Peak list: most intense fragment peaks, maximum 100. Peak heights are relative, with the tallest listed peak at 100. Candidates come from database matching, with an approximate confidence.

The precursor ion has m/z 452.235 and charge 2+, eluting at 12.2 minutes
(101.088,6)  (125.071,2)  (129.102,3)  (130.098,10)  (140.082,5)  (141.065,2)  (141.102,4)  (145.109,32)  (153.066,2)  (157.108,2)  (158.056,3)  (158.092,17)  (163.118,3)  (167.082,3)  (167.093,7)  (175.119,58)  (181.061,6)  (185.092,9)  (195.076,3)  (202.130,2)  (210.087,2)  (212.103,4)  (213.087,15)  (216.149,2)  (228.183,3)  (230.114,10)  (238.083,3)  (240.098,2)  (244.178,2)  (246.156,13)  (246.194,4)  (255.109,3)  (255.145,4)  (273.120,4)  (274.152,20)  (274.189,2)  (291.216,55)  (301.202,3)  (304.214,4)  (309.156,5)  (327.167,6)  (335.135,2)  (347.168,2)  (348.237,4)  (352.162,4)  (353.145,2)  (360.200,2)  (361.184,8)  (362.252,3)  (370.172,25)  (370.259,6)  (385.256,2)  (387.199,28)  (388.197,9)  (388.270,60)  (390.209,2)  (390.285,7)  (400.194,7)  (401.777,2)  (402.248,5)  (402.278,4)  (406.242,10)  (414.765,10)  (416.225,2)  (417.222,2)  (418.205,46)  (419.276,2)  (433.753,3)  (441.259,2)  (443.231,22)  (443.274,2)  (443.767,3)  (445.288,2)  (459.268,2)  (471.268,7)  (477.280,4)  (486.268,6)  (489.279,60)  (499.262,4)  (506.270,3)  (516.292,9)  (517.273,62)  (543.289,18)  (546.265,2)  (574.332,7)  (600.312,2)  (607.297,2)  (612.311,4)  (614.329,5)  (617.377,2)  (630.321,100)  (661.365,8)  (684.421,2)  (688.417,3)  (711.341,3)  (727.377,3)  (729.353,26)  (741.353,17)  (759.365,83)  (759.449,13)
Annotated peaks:
m/z 145.109: cleaved tag
m/z 157.108: y1-H2O
m/z 158.092: y1-NH3
m/z 175.119: y1
m/z 185.092: internal-PD-CO
m/z 213.087: internal-PD
m/z 246.156: a1
m/z 273.120: y2-NH3
m/z 274.152: b1
m/z 361.184: b2
m/z 370.172: y3-NH3
m/z 387.199: y3
m/z 390.209: a3
m/z 400.194: b3-H2O
m/z 418.205: b3
m/z 443.231: precursor-H2O++
m/z 486.268: y4
m/z 489.279: a4
m/z 499.262: b4-H2O
m/z 517.273: b4
m/z 543.289: y5
m/z 612.311: y6-H2O
m/z 614.329: b5
m/z 630.321: y6
m/z 711.341: b6-H2O
m/z 729.353: b6
Best match: (+144.10)-ESGVPDR (0.99)
Modifications: an iTRAQ 4-plex tag on the N-terminus
Elemental formula: C34[13C]3H62N11[15N]O14
Explained intensity: 55%
Cleavages seen: 6 of 6
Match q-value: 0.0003
Protein match: Immunoglobulin kappa variable 4-1 (IGKV4-1, P06312)
Residues: 81-87
Observed mass: 902.455 Da

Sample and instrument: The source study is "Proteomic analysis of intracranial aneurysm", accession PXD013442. The sample was taken from Homo sapiens. Conditions of this sample: material: brain vessel tissue; groups in itraq mix: control and three intracranial aneurysm subgroups (pooled). The sample was digested using trypsin. These are HCD spectra acquired on LTQ Orbitrap.